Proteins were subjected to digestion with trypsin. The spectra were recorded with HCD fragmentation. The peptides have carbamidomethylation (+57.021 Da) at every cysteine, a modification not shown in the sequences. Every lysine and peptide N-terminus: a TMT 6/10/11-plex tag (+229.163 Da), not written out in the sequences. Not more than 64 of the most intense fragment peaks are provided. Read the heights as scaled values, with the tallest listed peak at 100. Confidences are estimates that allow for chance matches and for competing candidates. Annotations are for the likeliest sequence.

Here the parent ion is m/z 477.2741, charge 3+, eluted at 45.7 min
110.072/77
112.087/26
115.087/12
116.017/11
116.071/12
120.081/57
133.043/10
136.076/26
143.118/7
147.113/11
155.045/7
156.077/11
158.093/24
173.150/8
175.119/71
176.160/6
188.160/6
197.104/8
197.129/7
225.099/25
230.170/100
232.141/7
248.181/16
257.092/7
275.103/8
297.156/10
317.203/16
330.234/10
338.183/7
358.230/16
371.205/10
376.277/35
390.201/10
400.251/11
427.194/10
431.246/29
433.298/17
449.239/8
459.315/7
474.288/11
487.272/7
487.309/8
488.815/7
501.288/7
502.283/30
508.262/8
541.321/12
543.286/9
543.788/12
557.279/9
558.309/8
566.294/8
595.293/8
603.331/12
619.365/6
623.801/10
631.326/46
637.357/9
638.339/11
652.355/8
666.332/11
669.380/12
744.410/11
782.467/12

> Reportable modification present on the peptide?
Modifications to report: none.

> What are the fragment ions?
y1 +R: 175.119
y6++: 400.251
b1 +S: 317.203
b2 +N: 431.246
b3 +A: 502.283
b4 +E: 631.326
b5 +L: 744.410
y1-NH3: 158.093
y4-NH3: 541.321
y5-NH3: 669.380
y6-NH3: 782.467
a3: 474.288
a4: 603.331
imm(R-NH3): 112.087
whole tag: 230.170

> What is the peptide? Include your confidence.
SNAELQNIRR
Match probability: 0.99

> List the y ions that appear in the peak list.
y1 and y6.

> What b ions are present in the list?
b1, b2, b3, b4 and b5.